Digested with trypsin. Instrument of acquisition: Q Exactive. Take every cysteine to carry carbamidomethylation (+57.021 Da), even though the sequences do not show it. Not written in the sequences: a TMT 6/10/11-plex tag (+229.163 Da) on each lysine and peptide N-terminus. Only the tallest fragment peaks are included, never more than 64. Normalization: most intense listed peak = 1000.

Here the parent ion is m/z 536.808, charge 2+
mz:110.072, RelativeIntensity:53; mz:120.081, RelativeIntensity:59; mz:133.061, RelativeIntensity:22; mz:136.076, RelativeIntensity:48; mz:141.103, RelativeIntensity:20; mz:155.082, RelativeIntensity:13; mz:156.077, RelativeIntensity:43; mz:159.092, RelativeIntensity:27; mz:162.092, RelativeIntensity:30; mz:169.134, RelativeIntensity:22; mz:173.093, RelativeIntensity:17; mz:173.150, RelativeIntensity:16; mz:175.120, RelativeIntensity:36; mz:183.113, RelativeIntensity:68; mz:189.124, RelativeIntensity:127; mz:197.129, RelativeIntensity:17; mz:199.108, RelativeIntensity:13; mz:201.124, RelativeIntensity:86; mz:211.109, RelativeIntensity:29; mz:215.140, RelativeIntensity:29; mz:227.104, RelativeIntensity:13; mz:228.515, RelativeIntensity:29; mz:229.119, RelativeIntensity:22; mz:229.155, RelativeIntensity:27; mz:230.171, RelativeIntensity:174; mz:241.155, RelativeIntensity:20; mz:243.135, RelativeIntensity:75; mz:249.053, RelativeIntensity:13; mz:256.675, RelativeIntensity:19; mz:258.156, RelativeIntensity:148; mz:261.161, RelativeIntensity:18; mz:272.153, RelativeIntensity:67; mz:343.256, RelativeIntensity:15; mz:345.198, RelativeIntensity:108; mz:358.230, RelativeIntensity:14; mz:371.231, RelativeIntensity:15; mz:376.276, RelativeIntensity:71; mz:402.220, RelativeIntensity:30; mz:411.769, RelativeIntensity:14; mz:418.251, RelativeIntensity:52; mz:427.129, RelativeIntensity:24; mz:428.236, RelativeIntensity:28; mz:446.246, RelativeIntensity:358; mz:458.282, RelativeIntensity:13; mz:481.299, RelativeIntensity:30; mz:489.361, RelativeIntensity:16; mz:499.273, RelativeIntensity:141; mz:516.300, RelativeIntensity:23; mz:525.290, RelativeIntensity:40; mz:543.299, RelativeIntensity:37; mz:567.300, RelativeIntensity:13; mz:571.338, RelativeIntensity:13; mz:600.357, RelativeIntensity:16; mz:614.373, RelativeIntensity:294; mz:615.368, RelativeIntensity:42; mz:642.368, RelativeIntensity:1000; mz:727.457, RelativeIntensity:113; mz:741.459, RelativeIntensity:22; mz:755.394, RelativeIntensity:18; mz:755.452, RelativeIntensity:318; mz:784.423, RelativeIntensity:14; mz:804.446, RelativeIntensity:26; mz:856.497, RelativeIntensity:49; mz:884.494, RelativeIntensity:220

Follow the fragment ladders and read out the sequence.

The precursor at m/z 536.808 with charge 2+ has a neutral mass of 1071.601 Da.

b ladder as read from the N-terminus, with a proton (1.007) as the base:
b1 345.198: +344.191 = D with the terminal +229.16
b2 446.246: +101.048 = T
b3 543.299: +97.053 = P
b4 642.368: +99.069 = V
b5 755.452: +113.084 = L/I
b6 884.494: +129.042 = E
Interval from the last b ion to the full peptide (MH+ less H2O): 170.10 = perhaps A + V, or G + L/I (order unknown)

These singly charged ions give only part of the sequence: DTPVLE[gap 170.10]. L is written for L/I.

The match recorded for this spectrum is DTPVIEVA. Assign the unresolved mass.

VA weighs 170.106, for the gap of 170.10.
Its calculated mass is 1071.601 Da, and the precursor gives 1071.601.

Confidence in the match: 98%
Fragment matches:
- y2, 189.124
- b1, 345.198
- b2, 446.246
- b3, 543.299
- b4, 642.368
- b5, 755.452
- b6, 884.494
- b2-18, 428.236
- b3-18, 525.290
- a2, 418.251
- a4, 614.373
- a5, 727.457
- a6, 856.497
- PV-28 internal, 169.134
- PV internal, 197.129
- TP internal, 199.108
- EV-28 internal, 201.124
- EV-18 internal, 211.109
- IE-28 internal, 215.140
- EV internal, 229.119
- IE internal, 243.135
- tag ion, 230.171